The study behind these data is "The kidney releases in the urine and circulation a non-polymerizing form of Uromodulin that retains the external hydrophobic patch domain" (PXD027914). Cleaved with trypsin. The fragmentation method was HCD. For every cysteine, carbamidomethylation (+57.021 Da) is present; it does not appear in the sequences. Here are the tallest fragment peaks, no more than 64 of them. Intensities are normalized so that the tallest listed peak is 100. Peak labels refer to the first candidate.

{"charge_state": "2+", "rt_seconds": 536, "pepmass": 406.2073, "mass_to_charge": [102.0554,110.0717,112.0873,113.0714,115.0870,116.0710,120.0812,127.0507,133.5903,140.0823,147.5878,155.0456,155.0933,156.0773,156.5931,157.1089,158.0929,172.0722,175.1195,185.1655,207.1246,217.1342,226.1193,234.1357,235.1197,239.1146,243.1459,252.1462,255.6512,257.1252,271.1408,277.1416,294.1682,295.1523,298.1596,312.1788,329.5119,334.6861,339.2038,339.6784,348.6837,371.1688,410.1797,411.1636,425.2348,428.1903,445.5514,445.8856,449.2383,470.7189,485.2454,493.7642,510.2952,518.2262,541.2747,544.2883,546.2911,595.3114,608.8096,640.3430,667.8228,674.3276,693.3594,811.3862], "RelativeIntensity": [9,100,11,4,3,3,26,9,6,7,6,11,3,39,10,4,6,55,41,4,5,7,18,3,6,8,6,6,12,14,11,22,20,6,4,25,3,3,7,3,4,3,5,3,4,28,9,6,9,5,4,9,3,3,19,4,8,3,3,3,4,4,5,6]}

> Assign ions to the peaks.
156.0773: y1
257.1252: y2
371.1688: y3
428.1903: y4
541.2747: y5
640.3430: y6
172.0722: b2
271.1408: b3
239.1146: y2-H2O
410.1797: y4-H2O
411.1636: y4-NH3
155.0456: b2-NH3
243.1459: a3
110.0717: H immonium

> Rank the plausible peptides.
{"GNVLGNTH": "near certain, 99%"}

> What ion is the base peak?
The peak at m/z 110.0717 is H immonium: the immonium ion of histidine.

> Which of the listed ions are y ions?
y1, y2, y3, y4, y5 and y6.